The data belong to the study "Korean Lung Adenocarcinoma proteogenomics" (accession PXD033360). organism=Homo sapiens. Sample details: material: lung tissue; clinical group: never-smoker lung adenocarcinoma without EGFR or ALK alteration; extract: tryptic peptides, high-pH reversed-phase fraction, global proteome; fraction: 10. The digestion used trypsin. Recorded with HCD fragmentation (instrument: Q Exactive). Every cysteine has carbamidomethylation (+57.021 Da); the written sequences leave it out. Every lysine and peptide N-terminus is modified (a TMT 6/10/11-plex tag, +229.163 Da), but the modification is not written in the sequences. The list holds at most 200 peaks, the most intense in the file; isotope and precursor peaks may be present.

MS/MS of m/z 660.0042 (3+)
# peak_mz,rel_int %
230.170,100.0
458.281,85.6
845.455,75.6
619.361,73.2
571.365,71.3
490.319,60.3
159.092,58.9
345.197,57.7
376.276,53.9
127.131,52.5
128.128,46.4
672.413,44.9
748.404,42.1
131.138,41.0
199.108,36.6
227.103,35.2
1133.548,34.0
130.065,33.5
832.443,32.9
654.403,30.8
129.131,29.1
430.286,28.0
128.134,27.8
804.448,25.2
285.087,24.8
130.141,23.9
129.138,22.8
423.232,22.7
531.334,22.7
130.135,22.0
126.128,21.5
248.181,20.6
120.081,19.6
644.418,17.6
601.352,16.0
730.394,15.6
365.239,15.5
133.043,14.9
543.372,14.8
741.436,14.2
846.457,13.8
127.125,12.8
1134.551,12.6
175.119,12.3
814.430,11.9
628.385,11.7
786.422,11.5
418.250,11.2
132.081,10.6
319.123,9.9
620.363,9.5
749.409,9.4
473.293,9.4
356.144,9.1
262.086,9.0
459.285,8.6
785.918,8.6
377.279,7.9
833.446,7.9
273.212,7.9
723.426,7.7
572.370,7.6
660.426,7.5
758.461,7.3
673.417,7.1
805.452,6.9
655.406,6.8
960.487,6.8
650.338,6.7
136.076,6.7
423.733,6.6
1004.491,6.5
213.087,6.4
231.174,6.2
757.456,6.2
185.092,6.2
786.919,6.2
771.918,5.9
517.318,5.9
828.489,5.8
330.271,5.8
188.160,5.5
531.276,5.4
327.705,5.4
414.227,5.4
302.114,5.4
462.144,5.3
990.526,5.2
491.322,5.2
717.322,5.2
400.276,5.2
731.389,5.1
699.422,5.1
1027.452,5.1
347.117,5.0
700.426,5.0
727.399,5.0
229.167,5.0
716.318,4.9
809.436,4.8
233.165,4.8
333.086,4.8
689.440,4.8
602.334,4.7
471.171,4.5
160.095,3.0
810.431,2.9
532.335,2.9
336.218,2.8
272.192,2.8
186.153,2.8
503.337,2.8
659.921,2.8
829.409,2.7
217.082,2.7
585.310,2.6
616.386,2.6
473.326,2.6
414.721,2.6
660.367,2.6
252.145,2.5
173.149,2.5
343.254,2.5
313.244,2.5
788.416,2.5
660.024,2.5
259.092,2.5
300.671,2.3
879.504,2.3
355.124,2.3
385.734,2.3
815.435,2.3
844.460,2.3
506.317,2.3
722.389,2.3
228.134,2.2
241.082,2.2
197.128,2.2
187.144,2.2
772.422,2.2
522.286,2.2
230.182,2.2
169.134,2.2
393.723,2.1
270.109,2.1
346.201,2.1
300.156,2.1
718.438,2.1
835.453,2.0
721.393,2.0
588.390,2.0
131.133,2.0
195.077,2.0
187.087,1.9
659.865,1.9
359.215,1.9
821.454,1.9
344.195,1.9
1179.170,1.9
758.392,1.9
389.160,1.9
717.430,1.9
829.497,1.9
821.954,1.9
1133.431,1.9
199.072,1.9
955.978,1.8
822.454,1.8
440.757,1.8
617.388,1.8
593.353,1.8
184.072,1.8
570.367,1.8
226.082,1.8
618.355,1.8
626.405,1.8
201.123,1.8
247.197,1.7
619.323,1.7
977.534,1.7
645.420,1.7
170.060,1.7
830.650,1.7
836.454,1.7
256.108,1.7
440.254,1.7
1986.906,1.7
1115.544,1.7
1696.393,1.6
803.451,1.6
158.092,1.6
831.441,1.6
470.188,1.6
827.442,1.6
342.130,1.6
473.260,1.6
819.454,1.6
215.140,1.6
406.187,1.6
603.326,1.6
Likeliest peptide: DLLTCWDPEENK, 0.99
Formula: C81[13C]8H138N18[15N]2O28S
Calculated monoisotopic mass: 1976.9919 Da
Mass error: -0.6 ppm
Matched intensity: 74%
Cleavages seen: 11 of 11
From protein: HLA class II histocompatibility antigen, DM beta chain (HLA-DMB, P28068)
Location: 49-60
Residues the ladder does not order: none
Interpreted peaks: reporter (126.128) | reporter (127.125) | reporter (127.131) | reporter (128.128) | reporter (128.134) | reporter (129.131) | reporter (129.138) | reporter (130.135) | reporter (130.141) | reporter (131.133) | reporter (131.138) | immonium C(cam) (133.043) | immonium W (159.092) | immonium W iso1 (160.095) | internal-DP-CO (185.092) | internal-LT-CO (187.144) | internal-LT-H2O (197.128) | internal-PE-CO (199.108) | internal-DP (213.087) | internal-LT (215.140) | internal-PE (227.103) | intact tag (230.170) | intact tag iso1 (231.174) | internal-EE-H2O (241.082) | internal-EE (259.092) | internal-TC (262.086) | internal-WD (302.114) | internal-CW-CO (319.123) | internal-DPE (342.130) | b1 (345.197) | b1 iso1 (346.201) | internal-CW (347.117) | internal-PEE (356.144) | y1 (376.276) | y1 iso1 (377.279) | y5-H2O^2+ (414.227) | y5-NH3^2+ (414.721) | y5^2+ (423.232) | y5^2+ iso1 (423.733) | a2 (430.286) | b2 (458.281) | b2 iso1 (459.285) | internal-CWD (462.144) | internal-PEEN (470.188) | internal-DPEE (471.171) | y2-NH3 (473.293) | y2 (490.319) | y2 iso1 (491.322) | a3 (543.372) | b3 (571.365) | b3 iso1 (572.370) | y3-H2O (601.352) | y3-NH3 (602.334) | y3 (619.361) | y3 iso1 (620.363) | a4 (644.418) | a4 iso1 (645.420) | b4-H2O (654.403) | b4-H2O iso1 (655.406) | b4 (672.413) | b4 iso1 (673.417) | y4-H2O (730.394) | y4 (748.404) | y4 iso1 (749.409) | a5 (804.448) | a5 iso1 (805.452) | b5-H2O (814.430) | b5-H2O iso1 (815.435) | y5-H2O (827.442) | b5 (832.443) | b5 iso1 (833.446) | y5 (845.455) | y5 iso1 (846.457) | y6 (960.487) | b7-H2O (1115.544) | b7 (1133.548) | b7 iso1 (1134.551)